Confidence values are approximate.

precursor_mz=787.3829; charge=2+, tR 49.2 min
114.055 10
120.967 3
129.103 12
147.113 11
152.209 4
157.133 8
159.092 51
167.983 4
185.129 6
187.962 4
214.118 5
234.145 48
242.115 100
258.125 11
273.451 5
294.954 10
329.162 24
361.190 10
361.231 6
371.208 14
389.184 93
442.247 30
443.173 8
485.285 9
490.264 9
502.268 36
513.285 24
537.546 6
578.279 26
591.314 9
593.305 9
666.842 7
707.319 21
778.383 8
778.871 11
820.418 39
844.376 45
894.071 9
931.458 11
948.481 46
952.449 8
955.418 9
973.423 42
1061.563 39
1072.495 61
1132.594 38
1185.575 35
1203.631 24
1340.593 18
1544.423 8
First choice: (ac)-AQFLVEHETQDSK
Confidence: 99%
Other contenders: none found
Elemental formula: C68H104N18O25
Monoisotopic mass: 1572.7420 Da
Mass error: +5.9 ppm
Source protein: Protein tyrosine phosphatase domain-containing protein 1 (PTPDC1, A2A3K4)
Measured neutral mass: 1572.751 Da
Order taken from the database: T9-D11
Explained peaks: 114.055 b1; 129.103 y1-H2O; 147.113 y1; 214.118 a2; 234.145 y2; 242.115 b2; 361.190 a3; 389.184 b3; 502.268 b4; 578.279 y5; 707.319 y6; 778.383 p-H2O++; 778.871 p-NH3++; 844.376 y7; 955.418 y8-H2O; 973.423 y8; 1072.495 y9; 1185.575 y10

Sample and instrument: The sample under study is from Homo sapiens. Protein digestion was performed with trypsin. Fragmentation was done with HCD.